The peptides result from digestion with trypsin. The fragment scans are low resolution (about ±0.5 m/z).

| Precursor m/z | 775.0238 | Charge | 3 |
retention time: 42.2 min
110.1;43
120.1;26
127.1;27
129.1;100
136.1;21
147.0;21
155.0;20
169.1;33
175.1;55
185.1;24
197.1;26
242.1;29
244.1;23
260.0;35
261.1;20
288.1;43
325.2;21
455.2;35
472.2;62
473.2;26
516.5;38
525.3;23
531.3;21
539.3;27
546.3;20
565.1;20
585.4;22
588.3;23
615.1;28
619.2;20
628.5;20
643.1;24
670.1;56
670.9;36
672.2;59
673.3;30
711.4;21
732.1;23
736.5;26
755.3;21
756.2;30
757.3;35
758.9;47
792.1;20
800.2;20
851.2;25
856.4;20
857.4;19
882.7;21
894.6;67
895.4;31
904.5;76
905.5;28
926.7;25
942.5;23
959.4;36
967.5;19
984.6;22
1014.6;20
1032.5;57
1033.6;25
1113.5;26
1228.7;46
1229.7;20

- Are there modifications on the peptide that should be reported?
  Yes. Modification list: oxidation on M4.

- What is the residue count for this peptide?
  Number of residues: 21.

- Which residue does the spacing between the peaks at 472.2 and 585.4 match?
  Taking the difference yields 113.2, in agreement with leucine or isoleucine (L/I), residue mass 113.1.

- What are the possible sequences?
  GSDM[Oxidation]ESTQDQPVKMTSLPAER (confidence 0.99)

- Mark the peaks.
  127.1 → b(2)-H2O
175.1 → y(1)
242.1 → b(3)-H2O
260.0 → b(3)
472.2 → y(4)
473.2 → y(4) M+1
539.3 → b(10)-H2O++
585.4 → y(5)
615.1 → y(11)++
672.2 → y(6)
673.3 → y(6) M+1
736.5 → y(13)++
756.2 → y(20)+++
851.2 → y(15)++
894.6 → y(16)++
904.5 → y(8)
905.5 → y(8) M+1
926.7 → b(17)++
959.4 → y(17)++
1014.6 → y(9)-H2O
1032.5 → y(9)
1033.6 → y(9) M+1
1228.7 → y(11)
1229.7 → y(11) M+1

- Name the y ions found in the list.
  y1, y4, y5, y6, y8, y9, y11, y13, y15, y16, y17 and y20.

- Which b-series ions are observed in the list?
  b3 and b17.